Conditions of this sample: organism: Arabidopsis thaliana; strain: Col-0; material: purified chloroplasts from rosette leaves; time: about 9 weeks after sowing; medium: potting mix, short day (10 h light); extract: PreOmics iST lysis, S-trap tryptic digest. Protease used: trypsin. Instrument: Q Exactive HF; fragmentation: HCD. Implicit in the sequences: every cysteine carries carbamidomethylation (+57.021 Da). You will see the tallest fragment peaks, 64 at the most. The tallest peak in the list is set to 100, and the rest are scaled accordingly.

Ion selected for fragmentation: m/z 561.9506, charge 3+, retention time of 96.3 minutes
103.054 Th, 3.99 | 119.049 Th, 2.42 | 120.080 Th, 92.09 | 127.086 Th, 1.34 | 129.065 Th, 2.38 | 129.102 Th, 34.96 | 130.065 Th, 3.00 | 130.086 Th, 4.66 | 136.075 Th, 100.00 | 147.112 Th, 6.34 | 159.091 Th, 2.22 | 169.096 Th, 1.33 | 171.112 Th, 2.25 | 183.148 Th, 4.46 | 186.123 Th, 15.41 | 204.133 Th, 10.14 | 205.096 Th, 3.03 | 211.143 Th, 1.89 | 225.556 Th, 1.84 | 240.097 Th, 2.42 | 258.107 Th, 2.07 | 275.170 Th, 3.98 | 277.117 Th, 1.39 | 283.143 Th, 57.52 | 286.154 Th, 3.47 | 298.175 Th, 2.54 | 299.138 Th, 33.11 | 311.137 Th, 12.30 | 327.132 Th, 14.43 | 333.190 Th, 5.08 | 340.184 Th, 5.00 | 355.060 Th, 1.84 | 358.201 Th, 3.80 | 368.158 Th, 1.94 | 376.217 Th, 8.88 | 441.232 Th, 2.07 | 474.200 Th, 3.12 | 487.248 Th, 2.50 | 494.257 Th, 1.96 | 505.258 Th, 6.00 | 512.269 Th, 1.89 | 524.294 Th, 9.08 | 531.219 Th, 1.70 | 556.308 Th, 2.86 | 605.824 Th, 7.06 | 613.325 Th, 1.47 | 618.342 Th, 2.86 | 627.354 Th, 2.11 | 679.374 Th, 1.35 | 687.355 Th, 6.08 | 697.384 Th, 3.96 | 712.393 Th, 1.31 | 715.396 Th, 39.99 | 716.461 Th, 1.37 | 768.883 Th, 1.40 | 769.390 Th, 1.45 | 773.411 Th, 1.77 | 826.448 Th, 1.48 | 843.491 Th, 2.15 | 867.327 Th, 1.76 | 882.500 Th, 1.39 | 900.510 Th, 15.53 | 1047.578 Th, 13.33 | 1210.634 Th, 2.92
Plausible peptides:
1. FYYYFGKPIETAGK [high, 99%]
Formula: C84H114N16O21
Calculated monoisotopic mass: 1682.8344 Da
Mass error: -2.7 ppm
Matched intensity: 92%
Bonds covered: 13 of 13
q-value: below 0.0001
Neutral mass: 1682.830 Da
Ion assignments: 147.11: y1+, 204.13: y2+, 275.17: y3+, 376.22: y4+, 505.26: y5+, 618.34: y6+, 715.40: y7+, 358.20: y7++, 843.49: y8+, 900.51: y9+, 1047.58: y10+, 524.29: y10++, 1210.63: y11+, 605.82: y11++, 687.36: y12++, 768.88: y13++, 311.14: b2+, 474.20: b3+, 129.10: y1-H2O+, 130.09: y1-NH3+, 186.12: y2-H2O+, 487.25: y5-H2O+, 697.38: y7-H2O+, 882.50: y9-H2O+, 283.14: a2+, 129.07: AG internal, 183.15: PI-CO internal, 205.10: FG internal, 211.14: PI internal, 299.14: YY-CO internal, 327.13: YY internal, 333.19: FGK internal, 340.18: PIE internal, 368.16: YFG internal, 441.23: PIET internal, 512.27: PIETA internal, 531.22: YYFG internal, 120.08: F immonium, 136.08: Y immonium, 769.39: y13++ isotope